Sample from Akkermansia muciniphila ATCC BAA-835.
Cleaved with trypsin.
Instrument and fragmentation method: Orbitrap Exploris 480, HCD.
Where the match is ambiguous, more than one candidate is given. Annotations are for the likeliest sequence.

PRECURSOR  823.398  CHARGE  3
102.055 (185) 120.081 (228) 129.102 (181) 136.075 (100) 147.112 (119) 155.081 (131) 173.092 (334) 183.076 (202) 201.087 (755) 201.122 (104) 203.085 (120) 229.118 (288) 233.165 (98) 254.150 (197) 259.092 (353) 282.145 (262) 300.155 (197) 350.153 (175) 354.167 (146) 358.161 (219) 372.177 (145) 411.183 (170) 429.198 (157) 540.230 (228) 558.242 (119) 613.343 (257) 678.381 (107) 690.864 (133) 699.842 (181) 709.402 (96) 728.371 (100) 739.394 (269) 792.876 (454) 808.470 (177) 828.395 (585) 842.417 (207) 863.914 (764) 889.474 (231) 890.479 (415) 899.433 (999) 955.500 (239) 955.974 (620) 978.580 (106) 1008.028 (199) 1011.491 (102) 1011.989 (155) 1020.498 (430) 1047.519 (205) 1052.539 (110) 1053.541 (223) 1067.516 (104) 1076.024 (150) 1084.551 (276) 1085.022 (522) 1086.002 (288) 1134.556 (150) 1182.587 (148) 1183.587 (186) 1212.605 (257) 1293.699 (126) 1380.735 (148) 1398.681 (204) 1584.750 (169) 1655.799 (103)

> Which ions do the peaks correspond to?
y(1) at 147.112 | y(4) at 613.343 | y(5) at 728.371 | y(6) at 842.417 | y(7) at 955.500 | y(8) at 1084.551 | y(9) at 1212.605 | y(10) at 1398.681 | y(10)^2 at 699.842 | y(12) at 1584.750 | y(12)^2 at 792.876 | y(13) at 1655.799 | y(13)^2 at 828.395 | y(14)^2 at 863.914 | y(15)^2 at 899.433 | y(16)^2 at 955.974 | y(17)^2 at 1020.498 | y(18)^2 at 1085.022 | y(19)^2 at 1134.556 | b(2) at 201.087 | b(3) at 300.155 | b(4) at 429.198 | b(5) at 558.242 | y(1)-H2O at 129.102 | y(8)-NH3 at 1067.516 | y(17)-H2O^2 at 1011.491 | y(17)-NH3^2 at 1011.989 | y(18)-H2O^2 at 1076.024 | b(2)-H2O at 183.076 | b(3)-H2O at 282.145 | b(4)-H2O at 411.183 | b(5)-H2O at 540.230 | a(1) at 102.055 | a(2) at 173.092 | internal VE-CO at 201.122 | internal VE at 229.118 | internal EE at 259.092 | internal EEL-H2O at 354.167 | internal VEE at 358.161 | internal EEL at 372.177 | immonium F at 120.081 | immonium Y at 136.075

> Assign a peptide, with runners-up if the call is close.
EAVEELAAAGEWQELNDRFYK - firm
Probable second peptide in the scan: AMFLEYPNPYTLGK, charge 2, m/z 822.41; its peaks: b(2) at 203.085 | b(3) at 350.153 | y(6) at 678.381 | y(8) at 889.474 | y(9) at 1052.539